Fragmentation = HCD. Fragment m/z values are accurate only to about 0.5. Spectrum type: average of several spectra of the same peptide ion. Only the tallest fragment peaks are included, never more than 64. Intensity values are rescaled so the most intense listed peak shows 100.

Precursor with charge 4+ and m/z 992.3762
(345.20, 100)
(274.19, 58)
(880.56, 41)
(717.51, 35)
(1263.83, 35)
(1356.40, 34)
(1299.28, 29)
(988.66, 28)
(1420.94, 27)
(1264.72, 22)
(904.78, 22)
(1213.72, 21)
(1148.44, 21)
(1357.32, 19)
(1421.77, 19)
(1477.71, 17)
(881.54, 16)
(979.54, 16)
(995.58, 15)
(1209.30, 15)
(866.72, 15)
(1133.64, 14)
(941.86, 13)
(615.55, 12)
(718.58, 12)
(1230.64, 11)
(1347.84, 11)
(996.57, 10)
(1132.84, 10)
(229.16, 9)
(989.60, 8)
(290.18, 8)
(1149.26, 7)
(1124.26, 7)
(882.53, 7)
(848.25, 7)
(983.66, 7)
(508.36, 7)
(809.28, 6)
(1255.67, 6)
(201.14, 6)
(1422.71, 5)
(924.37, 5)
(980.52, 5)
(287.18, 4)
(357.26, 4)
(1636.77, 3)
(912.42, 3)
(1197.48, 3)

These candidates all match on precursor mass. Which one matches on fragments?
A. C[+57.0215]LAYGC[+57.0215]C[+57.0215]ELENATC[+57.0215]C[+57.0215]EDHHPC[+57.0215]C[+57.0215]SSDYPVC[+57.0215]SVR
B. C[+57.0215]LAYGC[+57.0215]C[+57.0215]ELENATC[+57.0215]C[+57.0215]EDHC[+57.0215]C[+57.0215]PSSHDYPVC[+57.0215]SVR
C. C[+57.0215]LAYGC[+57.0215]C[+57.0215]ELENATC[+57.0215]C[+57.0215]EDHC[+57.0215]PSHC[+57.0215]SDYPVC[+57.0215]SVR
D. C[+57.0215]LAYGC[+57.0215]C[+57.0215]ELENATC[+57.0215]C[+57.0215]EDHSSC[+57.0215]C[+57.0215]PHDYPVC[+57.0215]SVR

Candidate D, C[+57.0215]LAYGC[+57.0215]C[+57.0215]ELENATC[+57.0215]C[+57.0215]EDHSSC[+57.0215]C[+57.0215]PHDYPVC[+57.0215]SVR.

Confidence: 98%
Peak assignments: 345.20 b3, 274.19 b2 or y2, 880.56 y7, 717.51 y6, 1263.83 y20 2+, 1356.40 y22 2+, 1299.28 y21 2+, 988.66 y16 2+, 1420.94 y23 2+, 904.78 y22 3+, 881.54 y7 M+1, 995.58 y8, 1209.30 b20 2+, 866.72 y21 3+, 615.55 y10 2+, 718.58 y6 M+1, 508.36 b4, 809.28 y19 3+, 1636.77 y13